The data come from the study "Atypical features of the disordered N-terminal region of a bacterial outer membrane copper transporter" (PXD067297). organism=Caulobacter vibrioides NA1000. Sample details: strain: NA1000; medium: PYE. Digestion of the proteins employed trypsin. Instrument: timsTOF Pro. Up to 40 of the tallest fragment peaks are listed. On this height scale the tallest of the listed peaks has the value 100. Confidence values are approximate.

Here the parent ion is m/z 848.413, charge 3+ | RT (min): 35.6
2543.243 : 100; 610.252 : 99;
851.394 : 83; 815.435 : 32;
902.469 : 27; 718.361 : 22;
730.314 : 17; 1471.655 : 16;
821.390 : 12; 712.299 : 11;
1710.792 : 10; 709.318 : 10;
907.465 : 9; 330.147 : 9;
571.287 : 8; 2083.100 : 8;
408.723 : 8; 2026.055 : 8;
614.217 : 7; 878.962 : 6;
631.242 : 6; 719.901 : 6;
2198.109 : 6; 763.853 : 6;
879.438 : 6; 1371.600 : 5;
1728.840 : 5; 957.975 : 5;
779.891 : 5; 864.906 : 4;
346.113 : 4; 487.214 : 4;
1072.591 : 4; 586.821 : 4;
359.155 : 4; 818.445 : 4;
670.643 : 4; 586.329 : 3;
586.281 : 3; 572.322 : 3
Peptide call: ANC[Carbamidomethyl]DGLVGPTHSYVGLSPGNLASTR
Conf.: probable
Monoisotopic mass: 2542.2234 Da | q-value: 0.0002 | Protein: N-succinylarginine dihydrolase 2 (astB2, Q9A7W1) | Protein positions: 7-31 | Protein's organism: Caulobacter vibrioides
Peak labels:
b(3)	346.113
y(12)++	586.329
b(6)-NH3	614.217
b(6)	631.242
b(7)-H2O	712.299
b(7)	730.314
y(15)++	779.891
y(8)	815.435
b(16)++	821.390
b(17)++	864.906
y(17)++	878.962
y(9)	902.469
y(18)++	907.465
y(11)	1072.591
b(14)	1471.655
b(17)-H2O	1710.792
y(20)	2026.055
y(21)	2083.100
y(22)	2198.109
precursor	2543.243